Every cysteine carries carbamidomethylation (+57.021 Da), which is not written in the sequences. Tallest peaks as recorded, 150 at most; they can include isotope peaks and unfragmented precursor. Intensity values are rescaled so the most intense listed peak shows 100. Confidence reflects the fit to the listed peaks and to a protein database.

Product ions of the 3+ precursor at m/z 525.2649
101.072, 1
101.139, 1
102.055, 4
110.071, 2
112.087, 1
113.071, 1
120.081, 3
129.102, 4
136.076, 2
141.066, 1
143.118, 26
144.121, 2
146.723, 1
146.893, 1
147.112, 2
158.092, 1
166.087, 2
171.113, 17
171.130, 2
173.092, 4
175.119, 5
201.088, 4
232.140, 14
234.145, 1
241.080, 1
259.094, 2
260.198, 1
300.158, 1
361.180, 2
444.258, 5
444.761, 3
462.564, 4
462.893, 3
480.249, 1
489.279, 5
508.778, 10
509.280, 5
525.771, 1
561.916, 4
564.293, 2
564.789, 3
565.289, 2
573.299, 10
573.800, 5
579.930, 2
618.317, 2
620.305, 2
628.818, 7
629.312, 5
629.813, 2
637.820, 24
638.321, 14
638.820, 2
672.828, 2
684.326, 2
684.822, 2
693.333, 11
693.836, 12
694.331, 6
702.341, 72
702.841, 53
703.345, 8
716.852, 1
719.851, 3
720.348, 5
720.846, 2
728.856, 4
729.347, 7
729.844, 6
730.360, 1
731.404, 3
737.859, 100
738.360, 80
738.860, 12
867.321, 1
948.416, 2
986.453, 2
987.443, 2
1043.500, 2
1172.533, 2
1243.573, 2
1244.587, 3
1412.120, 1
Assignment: VAEEEERLEKEGR
Certainty: high, 99%
Other possibilities: nothing close
PTMs: none; Calculated monoisotopic mass: 1572.7744 Da; Mass error: -0.9 ppm; Bonds covered: 12 of 12; From protein: Respiratory supercomplex factor 2, mitochondrial (RCF2, P53721); Neutral mass: 1572.773 Da; Residues whose order the peaks leave open: none
Annotation:
imm(E)	102.055
imm(R-NH3)	112.087
a2	143.118
a2 13C	144.121
y1-NH3	158.092
b2	171.113
int AE-CO	173.092
y1	175.119
int AE	201.088
y2	232.140
int EE-H2O	241.080
int EE	259.094
b3	300.158
y3	361.180
y7^2	444.258
y7^2 13C	444.761
y4	489.279
y8^2	508.778
y8^2 13C	509.280
y9-H2O^2	564.293
y9-NH3^2	564.789
y9-NH3^2 13C	565.289
y9^2	573.299
y9^2 13C	573.800
y5	618.317
y10-H2O^2	628.818
y10^2	637.820
y10^2 13C	638.321
y10^2 13C2	638.820
y11-H2O^2	693.333
y11-H2O^2 13C	693.836
y11^2	702.341
y11^2 13C	702.841
y11^2 13C2	703.345
y12-H2O^2	728.856
y12-NH3^2	729.347
y12-NH3^2 13C	729.844
y6	731.404
y12^2	737.859
y12^2 13C	738.360
y12^2 13C2	738.860

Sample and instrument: The biological material was derived from Saccharomyces cerevisiae. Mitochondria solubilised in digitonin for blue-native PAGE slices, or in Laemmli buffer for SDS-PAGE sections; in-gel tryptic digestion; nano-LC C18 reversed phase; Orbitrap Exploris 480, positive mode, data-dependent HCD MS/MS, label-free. Experimental condition: material: mitochondria. The protein sample was treated with trypsin for digestion. Instrument | Orbitrap Exploris 480.